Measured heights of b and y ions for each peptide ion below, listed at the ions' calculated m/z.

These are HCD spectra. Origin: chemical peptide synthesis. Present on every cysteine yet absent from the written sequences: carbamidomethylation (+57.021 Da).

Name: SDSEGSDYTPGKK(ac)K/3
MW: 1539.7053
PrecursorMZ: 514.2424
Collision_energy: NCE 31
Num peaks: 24
147.11 6 y(1)
203.07 48 b(2)
290.10 9 b(3)
300.20 19 y(5) 2+
317.22 15 y(2)
350.72 6 y(6) 2+
419.14 1 b(4)
432.25 6 y(7) 2+
445.31 3 y(3)
476.16 4 b(5)
489.77 5 y(8) 2+
502.33 9 y(4)
533.28 12 y(9) 2+
561.79 62 y(10) 2+
599.39 100 y(5)
626.31 13 y(11) 2+
669.83 43 y(12) 2+
678.22 2 b(7)
700.44 22 y(6)
727.34 5 y(13) 2+
863.50 9 y(7)
978.53 7 y(8)
1065.56 3 y(9)
1122.58 10 y(10)

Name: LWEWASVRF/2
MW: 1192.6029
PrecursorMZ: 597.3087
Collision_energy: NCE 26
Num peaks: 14
166.09 3 y(1)
300.17 50 b(2)
322.19 4 y(2)
421.26 2 y(3)
429.21 19 b(3)
508.29 16 y(4)
514.77 5 b(8) 2+
540.77 8 y(8) 2+
579.32 29 y(5)
615.29 4 b(4)
686.33 3 b(5)
765.40 52 y(6)
894.45 100 y(7)
1080.53 8 y(8)

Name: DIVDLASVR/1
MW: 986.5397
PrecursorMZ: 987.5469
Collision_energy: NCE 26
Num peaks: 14
175.12 19 y(1)
229.12 2 b(2)
274.19 2 y(2)
328.19 2 b(3)
361.22 3 y(3)
432.26 4 y(4)
443.21 7 b(4)
545.34 100 y(5)
556.30 7 b(5)
627.33 9 b(6)
660.37 4 y(6)
714.37 5 b(7)
759.44 2 y(7)
872.52 40 y(8)

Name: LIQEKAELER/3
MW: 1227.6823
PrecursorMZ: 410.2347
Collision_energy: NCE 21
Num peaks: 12
175.12 1 y(1)
227.18 16 b(2)
304.16 1 y(2)
355.23 1 b(3)
373.21 3 y(6) 2+
417.25 3 y(3)
437.74 8 y(7) 2+
501.76 100 y(8) 2+
546.29 3 y(4)
558.31 40 y(9) 2+
617.33 4 y(5)
745.42 2 y(6)

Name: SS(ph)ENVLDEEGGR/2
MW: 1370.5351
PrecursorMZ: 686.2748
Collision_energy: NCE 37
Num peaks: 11
175.12 23 y(1)
232.14 3 y(2)
289.16 21 y(3)
384.08 4 b(3)
418.20 17 y(4)
547.25 46 y(5)
662.27 53 y(6)
775.36 100 y(7)
874.43 33 y(8)
988.47 56 y(9)
1117.51 6 y(10)

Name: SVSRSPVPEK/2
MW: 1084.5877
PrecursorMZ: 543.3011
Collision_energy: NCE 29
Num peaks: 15
147.11 20 y(1)
187.11 4 b(2)
276.16 7 y(2)
307.67 3 b(6) 2+
373.21 69 y(3)
405.73 4 b(8) 2+
430.24 3 b(4)
450.25 3 y(8) 2+
517.27 2 b(5)
614.33 2 b(6)
656.36 2 y(6)
713.39 100 b(7)
810.45 2 b(8)
899.49 10 y(8)
939.49 24 b(9)

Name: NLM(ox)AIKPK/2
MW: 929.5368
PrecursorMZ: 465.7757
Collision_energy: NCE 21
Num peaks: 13
147.11 2 y(1)
228.13 40 b(2)
244.17 33 y(2)
352.21 17 y(6) 2+
372.26 26 y(3)
375.17 16 b(3)
408.75 33 y(7) 2+
446.21 22 b(4)
485.34 13 y(4)
556.38 42 y(5)
559.29 23 b(5)
703.42 100 y(6)
784.44 2 b(7)

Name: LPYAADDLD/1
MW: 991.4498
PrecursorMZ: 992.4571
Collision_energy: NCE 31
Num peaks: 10
211.14 80 b(2)
374.21 66 b(3)
445.24 91 b(4)
516.28 40 b(5)
619.26 11 y(6)
631.31 39 b(6)
746.34 100 b(7)
782.32 10 y(7)
859.42 13 b(8)
879.37 54 y(8)

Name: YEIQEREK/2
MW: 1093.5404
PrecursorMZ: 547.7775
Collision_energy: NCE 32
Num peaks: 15
147.11 5 y(1)
276.16 2 y(2)
293.11 76 b(2)
345.18 3 y(5) 2+
401.72 42 y(6) 2+
406.20 5 b(3)
432.26 11 y(3)
466.25 20 y(7) 2+
534.26 1 b(4)
561.30 25 y(4)
689.36 66 y(5)
802.44 100 y(6)
819.40 3 b(6)
931.48 26 y(7)
948.44 6 b(7)

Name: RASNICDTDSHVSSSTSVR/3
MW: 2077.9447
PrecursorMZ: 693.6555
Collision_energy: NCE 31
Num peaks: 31
158.09 2 b(3) 2+
175.12 10 y(1)
274.19 1 y(2)
361.22 1 y(3)
429.22 3 b(4)
459.71 1 b(8) 2+
462.27 3 y(4)
480.25 14 y(9) 2+
517.22 2 b(9) 2+
523.76 20 y(10) 2+
542.30 9 b(5)
549.30 5 y(5)
560.74 2 b(10) 2+
581.28 3 y(11) 2+
629.27 41 b(11) 2+
631.80 12 y(12) 2+
636.33 17 y(6)
678.80 17 b(12) 2+
689.32 1 y(13) 2+
702.34 5 b(6)
722.32 6 b(13) 2+
723.36 100 y(7)
765.83 1 b(14) 2+
817.36 20 b(7)
822.43 51 y(8)
918.41 4 b(8)
959.49 6 y(9)
1033.44 31 b(9)
1046.52 4 y(10)
1120.47 31 b(10)
1161.55 2 y(11)

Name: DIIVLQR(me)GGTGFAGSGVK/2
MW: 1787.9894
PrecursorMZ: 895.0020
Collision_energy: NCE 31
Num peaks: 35
147.11 76 y(1)
229.12 63 b(2)
246.18 20 y(2)
303.20 45 y(3)
342.20 100 b(3)
390.23 36 y(4)
441.27 62 b(4)
447.26 75 y(5)
518.29 46 y(6)
554.35 9 b(5)
618.33 7 y(13) 2+
665.36 6 y(7)
671.88 8 b(13) 2+
674.87 18 y(14) 2+
700.39 8 b(14) 2+
722.38 8 y(8)
724.40 27 y(15) 2+
780.95 38 y(16) 2+
837.49 70 y(17) 2+
852.53 20 b(7)
880.45 14 y(10)
909.55 7 b(8)
937.47 43 y(11)
966.57 9 b(9)
1067.62 19 b(10)
1107.59 7 y(12)
1124.64 23 b(11)
1235.65 22 y(13)
1271.71 42 b(12)
1342.75 54 b(13)
1348.73 30 y(14)
1399.77 34 b(14)
1447.80 23 y(15)
1486.80 19 b(15)
1543.82 41 b(16)